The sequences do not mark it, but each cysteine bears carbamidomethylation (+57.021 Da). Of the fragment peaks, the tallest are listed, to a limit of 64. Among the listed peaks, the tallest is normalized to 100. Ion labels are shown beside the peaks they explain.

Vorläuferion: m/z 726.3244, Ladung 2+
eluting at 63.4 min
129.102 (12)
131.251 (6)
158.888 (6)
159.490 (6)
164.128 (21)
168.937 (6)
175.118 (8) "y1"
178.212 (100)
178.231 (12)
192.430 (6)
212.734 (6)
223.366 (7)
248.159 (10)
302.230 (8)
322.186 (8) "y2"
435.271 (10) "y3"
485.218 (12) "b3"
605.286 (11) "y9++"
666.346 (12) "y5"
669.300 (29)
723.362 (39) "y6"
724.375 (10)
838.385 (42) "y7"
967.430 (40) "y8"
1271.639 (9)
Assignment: (-17.03)-QMK(+114.04)EDGACLFR [0.99]
Precursor mass error: +0.6 ppm | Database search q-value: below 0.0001

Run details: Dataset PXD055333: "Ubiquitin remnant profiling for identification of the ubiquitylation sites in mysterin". Sample: Homo sapiens. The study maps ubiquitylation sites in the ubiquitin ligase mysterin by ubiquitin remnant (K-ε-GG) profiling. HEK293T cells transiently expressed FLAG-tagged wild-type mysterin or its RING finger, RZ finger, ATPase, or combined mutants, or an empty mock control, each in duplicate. Cleaved with trypsin. Acquisition: HCD on Orbitrap Fusion Lumos.